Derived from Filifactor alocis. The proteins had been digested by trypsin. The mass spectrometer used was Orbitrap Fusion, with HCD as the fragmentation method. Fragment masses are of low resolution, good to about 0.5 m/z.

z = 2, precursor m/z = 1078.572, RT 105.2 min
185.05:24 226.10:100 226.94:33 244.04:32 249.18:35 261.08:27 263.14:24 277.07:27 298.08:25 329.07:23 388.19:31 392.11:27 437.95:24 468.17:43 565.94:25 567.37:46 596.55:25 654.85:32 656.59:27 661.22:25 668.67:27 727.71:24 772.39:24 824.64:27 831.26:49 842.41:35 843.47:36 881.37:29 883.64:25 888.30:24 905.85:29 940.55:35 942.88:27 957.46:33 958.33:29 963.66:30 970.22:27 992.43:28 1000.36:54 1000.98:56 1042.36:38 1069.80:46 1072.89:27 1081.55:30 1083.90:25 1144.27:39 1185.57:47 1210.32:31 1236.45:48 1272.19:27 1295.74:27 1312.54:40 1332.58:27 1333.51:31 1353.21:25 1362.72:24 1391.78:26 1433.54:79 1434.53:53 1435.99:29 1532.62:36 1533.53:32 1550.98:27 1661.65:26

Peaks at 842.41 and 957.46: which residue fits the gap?
With a residue mass of 115.03, aspartate (D) matches the gap of 115.05.

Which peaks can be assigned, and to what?
388.19	y3
842.41	y8
957.46	y9
1185.57	y11
1332.58	y12
1433.54	y13
1532.62	y14
1661.65	y15
831.26	y15(2+)
1000.98	y18(2+)
226.10	a3
1069.80	p-18(2+)
1434.53	y13 13C
1533.53	y14 13C

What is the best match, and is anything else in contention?
- GVPQIEVTFDIDANGIVNVR	0.99

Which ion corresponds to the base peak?
The ion a3 accounts for m/z 226.10: the first 3 residues (GVP), charge 1+, minus CO.

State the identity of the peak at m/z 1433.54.
m/z 1433.54 is y13: the last 13 residues (TFDIDANGIVNVR), charge 1+.

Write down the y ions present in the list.
y3, y8, y9, y11, y12, y13, y14, y15 and y18.

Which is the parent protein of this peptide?
Chaperone protein DnaK (dnaK, D6GR87), residues 440 to 459.